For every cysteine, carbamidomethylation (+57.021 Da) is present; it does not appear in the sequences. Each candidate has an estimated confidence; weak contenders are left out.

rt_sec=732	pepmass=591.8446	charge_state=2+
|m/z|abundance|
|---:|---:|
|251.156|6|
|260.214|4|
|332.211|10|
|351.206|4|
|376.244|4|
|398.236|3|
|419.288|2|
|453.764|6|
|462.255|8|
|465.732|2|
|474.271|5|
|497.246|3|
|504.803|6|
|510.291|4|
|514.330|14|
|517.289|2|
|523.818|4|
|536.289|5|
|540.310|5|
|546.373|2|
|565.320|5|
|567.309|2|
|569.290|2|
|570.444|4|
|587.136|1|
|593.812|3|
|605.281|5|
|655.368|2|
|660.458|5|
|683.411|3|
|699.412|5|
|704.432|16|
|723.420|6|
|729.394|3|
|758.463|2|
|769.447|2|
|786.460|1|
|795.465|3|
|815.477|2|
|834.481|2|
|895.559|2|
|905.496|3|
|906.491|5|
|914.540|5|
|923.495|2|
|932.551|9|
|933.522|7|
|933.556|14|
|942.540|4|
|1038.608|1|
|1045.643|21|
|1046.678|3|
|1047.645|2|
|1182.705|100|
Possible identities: {"HIVEGTKASLK": "near certain, 99%"}
Modifications: none
Formula: C52H91N15O16
Monoisotopic mass: 1181.6768 Da
Intensity explained: 28%
Cleavages seen: 6 of 10
Precursor neutral mass: 1181.675 Da
Order not shown by the fragments: V3-E4, K7-S9, L10-K11
Peak annotations: 251.156 [b2], 332.211 [b3-H2O], 462.255 [b9^2+], 510.291 [b10-NH3^2+], 536.289 [b5], 546.373 [y5], 704.432 [y7], 815.477 [y8-H2O], 905.496 [b9-H2O], 906.491 [b9-NH3], 914.540 [y9-H2O], 923.495 [b9], 932.551 [y9], 1045.643 [y10]

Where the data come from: Sample: Arabidopsis thaliana. Sample details: material: seedlings; time: 10 days; extract: anti-GFP immunoprecipitation. Peptides were produced with trypsin as the protease. Acquisition details: instrument timsTOF Pro, fragmentation CID.